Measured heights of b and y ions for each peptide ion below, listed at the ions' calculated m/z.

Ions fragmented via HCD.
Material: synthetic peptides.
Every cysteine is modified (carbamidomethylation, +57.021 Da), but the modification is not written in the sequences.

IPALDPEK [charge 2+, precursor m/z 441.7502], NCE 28
147.1128 4 y1
211.1441 4 b2
276.1554 1 y2
282.1812 3 b3
373.2082 37 y3
385.2082 100 y7++
395.2653 1 b4
488.2351 3 y4
510.2922 5 b5
601.3192 9 y5
672.3563 21 y6
736.3876 1 b7
769.4091 27 y7

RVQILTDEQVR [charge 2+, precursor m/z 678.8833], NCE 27
175.1190 24 y1
274.1874 2 y2
384.2354 3 b3
402.2459 19 y3
478.2640 2 b8++
497.3195 6 b4
531.2885 99 y4
610.4035 6 b5
711.4512 6 b6
747.3632 3 y6
826.4781 100 b7
860.4472 6 y7
955.5208 21 b8
973.5313 4 y8
1083.5793 13 b9
1101.5898 6 y9
1182.6477 16 b10
1200.6583 8 y10

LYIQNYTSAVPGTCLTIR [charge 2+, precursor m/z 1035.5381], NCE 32
175.1190 6 y1
277.1547 15 b2
389.2507 3 y3
390.2387 4 b3
632.3402 3 b5
662.3654 4 y5
795.4036 3 b6
820.4346 4 y7
917.4873 100 y8
1016.5557 13 y9
1087.5929 13 y10
1174.6249 22 y11
1275.6726 30 y12
1438.7358 9 y13
1552.7788 13 y14
1680.8374 5 y15
1681.8254 3 b15

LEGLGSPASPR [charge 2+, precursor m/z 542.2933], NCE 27
175.1190 1 y1
243.1339 46 b2
264.1505 3 y5++
272.1717 10 y2
300.1554 40 b3
307.6665 1 y6++
336.1772 1 y7++
359.2037 4 y3
392.7192 1 y8++
413.2395 8 b4
421.2299 4 y9++
430.2408 2 y4
470.2609 2 b5
485.7513 4 y10++
527.2936 59 y5
557.2930 3 b6
614.3256 21 y6
671.3471 97 y7
725.3828 1 b8
784.4312 13 y8
812.4149 1 b9
841.4526 100 y9
970.4952 9 y10

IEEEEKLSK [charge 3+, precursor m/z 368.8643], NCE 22
147.1128 5 y1
174.1181 1 y3++
234.1448 7 y2
238.1656 1 y4++
243.1339 12 b2
302.6869 6 y5++
347.2289 7 y3
367.2082 3 y6++
372.1765 2 b3
379.6820 1 b6++
431.7295 30 y7++
475.3239 5 y4
479.7400 1 b8++
496.2508 100 y8++
501.2191 2 b4
604.3665 6 y5
630.2617 1 b5
733.4091 9 y6
758.3567 1 b6
862.4517 1 y7

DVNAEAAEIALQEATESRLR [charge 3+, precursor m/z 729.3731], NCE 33
175.1190 57 y1
215.1026 18 b2
266.1717 4 y4++
288.2030 16 y2
329.1456 31 b3
400.1827 30 b4
416.7354 10 y7++
481.2567 7 y8++
529.2253 5 b5
531.3362 36 y4
545.2860 11 y9++
601.8280 22 y10++
637.3466 100 y11++
761.4265 10 y6
829.4470 22 y15++
832.4636 26 y7
913.4261 17 b9
961.5061 10 y8
1089.5647 10 y9
1202.6488 7 y10
1273.6859 9 y11

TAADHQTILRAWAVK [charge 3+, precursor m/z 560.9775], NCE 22
147.1128 19 y1
173.0921 30 b2
244.1292 7 b3
246.1812 4 y2
359.1561 8 b4
496.2150 3 b5
529.3295 3 y9++
554.2989 9 b10++
593.3588 12 y10++
624.2736 2 b6
661.8882 34 y11++
682.8571 4 b12++
718.3757 32 b13++
719.4017 29 y12++
725.3213 2 b7
754.9202 100 y13++
767.9099 39 b14++
790.4388 9 y14++

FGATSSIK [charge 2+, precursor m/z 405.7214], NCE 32
147.1128 69 y1
205.0972 36 b2
260.1969 15 y2
347.2289 10 y3
434.2609 11 y4
535.3086 26 y5
606.3457 30 y6
663.3672 100 y7

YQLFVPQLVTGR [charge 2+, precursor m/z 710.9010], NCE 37
175.1190 4 y1
232.1404 2 y2
292.1292 63 b2
333.1881 4 y3
385.7296 4 y7++
405.2133 19 b3
432.2565 3 y4
545.3406 4 y5
552.2817 2 b4
651.3501 1 b5
673.3992 3 y6
770.4519 100 y7
869.5203 22 y8
1016.5887 34 y9
1129.6729 37 y10

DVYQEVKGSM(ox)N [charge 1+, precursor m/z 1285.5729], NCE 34
215.1026 12 b2
280.0962 3 y2
367.1282 2 y3
378.1660 20 b3
424.1497 5 y4
506.2245 30 b4
552.2446 66 y5
635.2672 100 b5
651.3130 24 y6
734.3356 24 b6
780.3557 9 y7
862.4305 2 b7
908.4142 3 y8
919.4520 22 b8
1006.4840 13 b9
1153.5194 3 b10
1170.5459 2 y10

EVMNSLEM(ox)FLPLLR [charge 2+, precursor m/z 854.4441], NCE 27
175.1190 9 y1
229.1183 13 b2
288.2030 5 y2
360.1588 3 b3
401.2871 3 y3
474.2017 3 b4
498.3398 100 y4
517.7888 1 y8++
561.2337 5 b5
574.3308 1 y9++
611.4239 15 y5
617.8469 1 y10++
674.3178 3 b6
674.8683 3 y11++
740.3885 10 y12++
758.4923 14 y6
789.9227 1 y13++
803.3604 2 b7
905.5277 18 y7
950.3958 2 b8
1034.5703 31 y8
1097.4642 5 b9
1147.6544 13 y9
1210.5482 5 b10
1234.6864 12 y10
1348.7294 8 y11
1420.6851 1 b12
1479.7698 3 y12

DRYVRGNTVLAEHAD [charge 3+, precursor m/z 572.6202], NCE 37
134.0448 7 y1
205.0819 5 y2
272.1353 2 b2
342.1408 7 y3
481.7438 3 b8++
531.2780 7 b9++
534.2671 5 b4
542.2205 2 y5
587.8200 17 b10++
623.3386 31 b11++
655.3046 3 y6
687.8599 100 b12++
756.3893 3 b13++